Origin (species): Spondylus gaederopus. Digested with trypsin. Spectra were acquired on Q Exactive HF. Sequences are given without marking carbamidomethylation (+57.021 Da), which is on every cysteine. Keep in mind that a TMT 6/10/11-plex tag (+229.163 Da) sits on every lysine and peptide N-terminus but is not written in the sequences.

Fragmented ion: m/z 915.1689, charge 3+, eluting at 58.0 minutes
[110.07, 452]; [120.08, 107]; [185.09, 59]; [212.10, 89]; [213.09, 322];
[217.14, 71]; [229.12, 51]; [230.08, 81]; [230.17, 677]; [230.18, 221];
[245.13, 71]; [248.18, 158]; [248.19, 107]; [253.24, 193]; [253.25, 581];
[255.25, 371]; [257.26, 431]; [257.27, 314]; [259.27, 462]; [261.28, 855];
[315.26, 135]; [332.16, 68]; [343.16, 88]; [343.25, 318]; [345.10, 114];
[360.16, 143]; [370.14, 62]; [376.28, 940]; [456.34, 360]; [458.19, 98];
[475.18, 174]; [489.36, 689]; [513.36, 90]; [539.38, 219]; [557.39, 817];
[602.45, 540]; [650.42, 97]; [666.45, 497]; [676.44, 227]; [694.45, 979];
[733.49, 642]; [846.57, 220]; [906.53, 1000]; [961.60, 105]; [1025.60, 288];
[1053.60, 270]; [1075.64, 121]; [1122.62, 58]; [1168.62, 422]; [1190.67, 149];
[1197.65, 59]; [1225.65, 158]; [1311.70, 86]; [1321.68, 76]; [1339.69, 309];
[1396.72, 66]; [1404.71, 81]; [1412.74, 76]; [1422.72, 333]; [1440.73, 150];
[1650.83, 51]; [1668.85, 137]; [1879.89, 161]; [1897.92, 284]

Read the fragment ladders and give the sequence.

Precursor m/z 915.1689 at 3+ works out to 2742.485 Da neutral mass.

y ladder as read from the C-terminus, with water plus a proton (19.018) as the base:
y1 376.28: +357.26 = K(+229.16)
y2 489.36: +113.08 = L/I
y3 602.45: +113.09 = L/I
y4 733.49: +131.04 = M
y5 846.57: +113.08 = L/I
y6 961.60: +115.03 = D
y7 1075.64: +114.04 = N
y8 1190.67: +115.03 = D
From the final y ion to the full peptide (MH+): 1552.82 = a gap, left open

b ions, from the N-terminus, starting at a proton (1.007):
b1 343.25: +342.24 = L/I with the terminal +229.16
b2 456.34: +113.09 = L/I
b3 557.39: +101.05 = T
b4 694.45: +137.06 = H
b6 906.53: +212.08 = tentatively D + P, order unknown
b7 1053.60: +147.07 = F
b8 1168.62: +115.02 = tentatively D
b9 1225.65: +57.03 = G
b10 1339.69: +114.04 = N
b11 1440.73: +101.04 = T
b13 1668.85: +228.12 = tentatively D + L/I, or E + V, order unknown
b15 1897.92: +229.07 = tentatively D + N, order unknown

From b 1440.73, y 1190.67 and the neutral mass: 113.10 = L/I

These singly charged ions give only part of the sequence: LLTH{212.08}F{115.02}GNTLDNDLMLLK. Any L could be I.

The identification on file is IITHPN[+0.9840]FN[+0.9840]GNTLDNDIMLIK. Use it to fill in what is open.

The gap of 212.08 is PN[+0.9840], calculated 212.080.
The gap of 115.02 is N[+0.9840], calculated 115.027.
Calculated mass 2742.467 Da; observed 2742.485 Da.

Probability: 0.98
Interpreted peaks: 376.28: y1, 489.36: y2, 602.45: y3, 733.49: y4, 846.57: y5, 961.60: y6, 1075.64: y7, 1190.67: y8, 343.25: b1, 456.34: b2, 557.39: b3, 694.45: b4, 906.53: b6, 1053.60: b7, 1168.62: b8, 1225.65: b9, 1339.69: b10, 1440.73: b11, 1668.85: b13, 1897.92: b15, 539.38: b3-H2O, 676.44: b4-H2O, 1321.68: b10-H2O, 1422.72: b11-H2O, 1650.83: b13-H2O, 1879.89: b15-H2O, 315.26: a1, 666.45: a4, 1025.60: a7, 1197.65: a9, 1311.70: a10, 1412.74: a11, 185.09: internal PN[+0.9840]-CO, 213.09: internal PN[+0.9840], 217.14: internal IM-CO, 229.12: internal LD, 230.08: internal DN, 245.13: internal IM, 343.16: internal LDN, 345.10: internal DND, 360.16: internal PN[+0.9840]F, 458.19: internal LDND, 475.18: internal PN[+0.9840]FN[+0.9840], 110.07: immonium H, 120.08: immonium F, 230.17: cleaved tag